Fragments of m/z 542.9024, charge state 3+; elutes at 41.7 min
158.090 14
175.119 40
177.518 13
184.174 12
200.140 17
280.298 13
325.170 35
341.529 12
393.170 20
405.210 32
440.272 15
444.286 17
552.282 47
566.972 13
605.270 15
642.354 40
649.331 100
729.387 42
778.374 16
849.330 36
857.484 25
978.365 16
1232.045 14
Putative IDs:
#1 KAEEM[+15.9949]EDEPFTER	99%
Chemical formula: C67H103N17O28S
Calculated mass: 1625.6879 Da
Explained intensity: 61%
Taxon: Mus musculus
Observed mass: 1625.685 Da
Peak annotations: 175.119 y_1, 405.210 y_3, 552.282 y_4, 649.331 y_5, 325.170 y_5²⁺, 778.374 y_6, 200.140 b_2, 605.270 b_5, 849.330 b_7, 978.365 b_8, 158.090 y_1-NH3

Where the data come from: Taxonomy: Mus musculus. The enzyme used for digestion was trypsin. These are HCD spectra acquired on Orbitrap Exploris 480.